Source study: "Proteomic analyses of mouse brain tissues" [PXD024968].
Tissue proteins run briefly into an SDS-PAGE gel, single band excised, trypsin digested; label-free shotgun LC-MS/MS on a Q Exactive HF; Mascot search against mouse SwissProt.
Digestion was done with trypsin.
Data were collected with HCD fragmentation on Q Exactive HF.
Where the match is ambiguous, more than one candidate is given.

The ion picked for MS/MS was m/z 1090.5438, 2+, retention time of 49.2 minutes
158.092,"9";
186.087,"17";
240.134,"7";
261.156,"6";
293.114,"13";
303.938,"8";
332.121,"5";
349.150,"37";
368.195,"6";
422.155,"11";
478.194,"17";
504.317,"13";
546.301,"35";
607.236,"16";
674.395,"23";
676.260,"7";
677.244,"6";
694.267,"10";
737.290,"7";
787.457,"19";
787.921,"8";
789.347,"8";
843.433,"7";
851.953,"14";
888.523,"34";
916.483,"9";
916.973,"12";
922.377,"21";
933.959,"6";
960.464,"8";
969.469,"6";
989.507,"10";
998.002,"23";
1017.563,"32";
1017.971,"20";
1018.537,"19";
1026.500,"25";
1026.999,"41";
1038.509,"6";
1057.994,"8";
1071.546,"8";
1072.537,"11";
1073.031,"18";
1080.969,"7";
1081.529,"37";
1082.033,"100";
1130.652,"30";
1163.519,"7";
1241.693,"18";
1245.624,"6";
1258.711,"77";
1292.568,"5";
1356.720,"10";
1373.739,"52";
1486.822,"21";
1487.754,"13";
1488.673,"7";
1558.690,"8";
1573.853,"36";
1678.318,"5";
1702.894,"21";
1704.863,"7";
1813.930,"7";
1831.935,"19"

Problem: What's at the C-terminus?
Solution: That is lysine (K).

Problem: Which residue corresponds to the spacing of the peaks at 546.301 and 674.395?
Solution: Between the peaks lies a gap of 128.094, matching lysine (K), for which the residue mass is 128.095.

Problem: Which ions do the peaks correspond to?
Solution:
261.156,y2
546.301,y4
674.395,y5
888.523,y7
1017.563,y8
1130.652,y9
1258.711,y10
1373.739,y11
1486.822,y12
1573.853,y13
1702.894,y14
851.953,y14^2
1831.935,y15
916.483,y15^2
998.002,y16^2
186.087,b2
349.150,b3
478.194,b4
607.236,b5
694.267,b6
922.377,b8
1163.519,b10
1292.568,b11
960.464,b16^2
1241.693,y10-17
1356.720,y11-17
843.433,y14-17^2
1813.930,y15-18
332.121,b3-17
676.260,b6-18
677.244,b6-17
789.347,b7-18
1488.673,b13-18
158.092,a2
1081.529,prec-18^2
1082.033,prec-17^2
293.114,int. YE
422.155,int. YEE

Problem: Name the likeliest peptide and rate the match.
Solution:
* NAYEESLDQLETLKRENK, 99%

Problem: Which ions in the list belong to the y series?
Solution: y2, y4, y5, y7, y8, y9, y10, y11, y12, y13, y14, y15 and y16.

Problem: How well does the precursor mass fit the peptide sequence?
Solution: Since the calculated m/z is 1090.5451, the error works out to -1.2 ppm.

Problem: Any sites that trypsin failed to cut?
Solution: The missed-cleavage count is 2, with no cut after K14 and R15.